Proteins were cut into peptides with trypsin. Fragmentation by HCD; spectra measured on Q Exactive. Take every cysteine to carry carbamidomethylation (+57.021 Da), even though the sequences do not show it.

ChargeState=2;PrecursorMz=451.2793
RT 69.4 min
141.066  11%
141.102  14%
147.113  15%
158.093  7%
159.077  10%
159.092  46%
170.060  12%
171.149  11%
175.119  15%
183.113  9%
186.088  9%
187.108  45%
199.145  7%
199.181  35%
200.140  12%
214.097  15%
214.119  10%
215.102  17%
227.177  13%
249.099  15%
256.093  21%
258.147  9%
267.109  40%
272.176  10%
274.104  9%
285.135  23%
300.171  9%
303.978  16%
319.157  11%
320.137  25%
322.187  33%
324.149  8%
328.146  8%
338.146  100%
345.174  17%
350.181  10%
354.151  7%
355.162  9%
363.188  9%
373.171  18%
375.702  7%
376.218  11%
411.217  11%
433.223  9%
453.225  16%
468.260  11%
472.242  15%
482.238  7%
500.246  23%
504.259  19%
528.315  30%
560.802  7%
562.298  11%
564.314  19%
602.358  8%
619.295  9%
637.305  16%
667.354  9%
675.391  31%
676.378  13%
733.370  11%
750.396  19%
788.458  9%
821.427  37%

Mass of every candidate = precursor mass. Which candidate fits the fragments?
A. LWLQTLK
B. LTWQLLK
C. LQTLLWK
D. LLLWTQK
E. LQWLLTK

Answer: D (LLLWTQK).

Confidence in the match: very strong
Interpreted peaks:
147.11  y_1+ +K
376.22  y_3+ +TQ
562.30  y_4+ +W
675.39  y_5+ +L
788.46  y_6+ +L
227.18  b_2+ +LL
258.15  y_2-NH3+
199.18  a_2+
159.09  imm. W
Further peaks fit a co-eluting peptide: GTDVVVNLWALHHSEK/4 at m/z 451.99, with b_2+ 159.08, b_3+ 274.10, y_3+ 363.19, b_4+ 373.17, b_5+ 472.24, y_4+ 500.25, y_5+ 637.31, y_6+ 750.40, y_7+ 821.43